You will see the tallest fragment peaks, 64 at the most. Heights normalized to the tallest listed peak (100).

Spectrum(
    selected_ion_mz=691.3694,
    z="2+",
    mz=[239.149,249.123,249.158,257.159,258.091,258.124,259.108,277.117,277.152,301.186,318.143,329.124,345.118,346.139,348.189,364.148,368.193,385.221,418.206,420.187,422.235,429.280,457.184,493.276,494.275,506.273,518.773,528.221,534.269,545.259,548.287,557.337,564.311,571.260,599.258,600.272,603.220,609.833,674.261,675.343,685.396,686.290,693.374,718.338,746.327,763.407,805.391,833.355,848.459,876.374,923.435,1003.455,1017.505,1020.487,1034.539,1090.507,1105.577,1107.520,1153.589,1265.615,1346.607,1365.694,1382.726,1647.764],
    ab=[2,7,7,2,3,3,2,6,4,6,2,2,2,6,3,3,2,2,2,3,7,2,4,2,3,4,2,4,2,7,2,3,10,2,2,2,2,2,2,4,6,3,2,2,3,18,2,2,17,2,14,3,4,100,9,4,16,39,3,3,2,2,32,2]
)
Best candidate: YIAWYQQKPGK (65%); YLAWYQQKPGK (25%)
Matched peaks, assuming the first:
m/z 249.158: a2
m/z 277.152: b2
m/z 301.186: y3
m/z 348.189: b3
m/z 429.280: y4
m/z 506.273: a4
m/z 534.269: b4
m/z 557.337: y5
m/z 609.833: y10++
m/z 685.396: y6
m/z 848.459: y7
m/z 1017.505: y8-NH3
m/z 1034.539: y8
m/z 1105.577: y9

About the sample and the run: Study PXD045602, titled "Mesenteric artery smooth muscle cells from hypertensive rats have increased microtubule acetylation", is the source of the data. The sample comes from Rattus norvegicus. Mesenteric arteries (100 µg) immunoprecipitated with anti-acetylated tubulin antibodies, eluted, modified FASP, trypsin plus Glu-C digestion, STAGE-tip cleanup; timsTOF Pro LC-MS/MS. Experimental condition: material: mesenteric artery; extract: anti-acetylated tubulin immunoprecipitation, trypsin and Glu-C digest. Proteolytic enzyme: trypsin. MS instrument: timsTOF Pro. Fragment peaks have been charge-reduced to 1+ wherever their charge could be determined.